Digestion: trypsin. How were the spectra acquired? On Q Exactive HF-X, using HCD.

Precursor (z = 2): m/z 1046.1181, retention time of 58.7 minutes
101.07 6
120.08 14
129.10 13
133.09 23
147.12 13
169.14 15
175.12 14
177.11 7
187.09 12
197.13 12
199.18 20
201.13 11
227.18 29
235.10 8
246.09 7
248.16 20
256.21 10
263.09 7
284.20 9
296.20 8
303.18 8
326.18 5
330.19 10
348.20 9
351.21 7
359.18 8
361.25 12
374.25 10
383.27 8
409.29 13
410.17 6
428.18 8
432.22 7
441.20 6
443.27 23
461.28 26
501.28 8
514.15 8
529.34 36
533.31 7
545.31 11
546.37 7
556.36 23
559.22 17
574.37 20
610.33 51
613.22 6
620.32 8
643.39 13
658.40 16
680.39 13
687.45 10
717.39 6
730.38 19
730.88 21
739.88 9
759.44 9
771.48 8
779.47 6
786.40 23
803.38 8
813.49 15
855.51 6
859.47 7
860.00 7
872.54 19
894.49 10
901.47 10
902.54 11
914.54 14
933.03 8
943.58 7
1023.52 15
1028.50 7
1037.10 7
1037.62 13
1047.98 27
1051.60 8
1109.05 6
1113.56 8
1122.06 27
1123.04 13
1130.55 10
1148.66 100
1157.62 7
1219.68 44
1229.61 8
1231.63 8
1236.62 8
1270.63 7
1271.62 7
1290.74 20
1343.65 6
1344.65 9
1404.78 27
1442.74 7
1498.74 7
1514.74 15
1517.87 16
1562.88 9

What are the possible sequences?
LIFSLLNAAPHTGLNPALTK
Certainty: near certain, 99%

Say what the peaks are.
ion	m/z
y11	1148.66
y12	1219.68
y5	529.34
b2	227.18
y14	1404.78
b4	461.28
b4-H2O	443.27
b5-H2O	556.36
b5	574.37
y2	248.16
a2	199.18
y13	1290.74
b8	872.54
y15	1517.87
y8	813.49
imm(F)	120.08
y9	914.54
p-NH3++	1037.62
y1	147.12
y1-H2O	129.10
y6	643.39
y3	361.25
b3	374.25
b6	687.45
internal IFS-H2O	330.19
b15	1562.88
internal IFS	348.20
y15++	759.44
y18++	933.03
y10	1051.60
internal PHTGLN	620.32
b9	943.58
a5	546.37
p-H2O++	1037.10
b8-NH3	855.51

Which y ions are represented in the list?
y1, y2, y3, y5, y6, y8, y9, y10, y11, y12, y13, y14, y15 and y18.

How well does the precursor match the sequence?
The expected m/z is 1046.1017, making the error +15.7 ppm.

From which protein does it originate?
Uncharacterized protein (BTBSAS_30036, A0A1D2JQY4, Brochothrix thermosphacta), residues 174 to 193.

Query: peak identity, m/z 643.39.
Ion y6 is the peak at m/z 643.39: the last 6 residues (NPALTK), charge 1+.